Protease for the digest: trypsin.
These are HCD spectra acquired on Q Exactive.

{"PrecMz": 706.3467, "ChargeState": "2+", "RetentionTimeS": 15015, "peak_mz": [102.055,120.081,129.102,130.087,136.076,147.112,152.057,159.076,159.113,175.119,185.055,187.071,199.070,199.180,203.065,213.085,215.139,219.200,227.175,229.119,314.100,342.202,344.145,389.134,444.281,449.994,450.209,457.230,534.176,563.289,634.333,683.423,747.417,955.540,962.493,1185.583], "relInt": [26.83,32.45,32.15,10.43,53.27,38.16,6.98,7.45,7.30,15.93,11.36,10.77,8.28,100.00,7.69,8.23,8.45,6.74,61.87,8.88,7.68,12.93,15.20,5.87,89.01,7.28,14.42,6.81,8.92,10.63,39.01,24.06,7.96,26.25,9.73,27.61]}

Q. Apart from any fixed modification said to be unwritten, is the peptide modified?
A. The answer is yes: oxidation on M11.

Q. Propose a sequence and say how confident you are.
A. DSEGYLLALGM[Oxidation]AR
How sure: confident

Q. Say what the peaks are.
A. imm. E (102.06) | imm. Y (136.08) | y1+ (175.12) | b2-H2O+ (185.06) | b2+ (203.07) | b3-H2O+ (314.10) | b4+ (389.13) | y4+ (450.21) | b5-H2O+ (534.18) | y5+ (563.29) | y6+ (634.33) | y7-CH4SO+ (683.42) | y7+ (747.42) | b9+ (962.49)

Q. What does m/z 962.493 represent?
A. m/z 962.493 is identified as b9+, representing the first 9 residues (DSEGYLLAL), charge 1+.

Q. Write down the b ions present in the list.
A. b2, b4 and b9.

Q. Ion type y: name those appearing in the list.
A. y1, y4, y5, y6 and y7.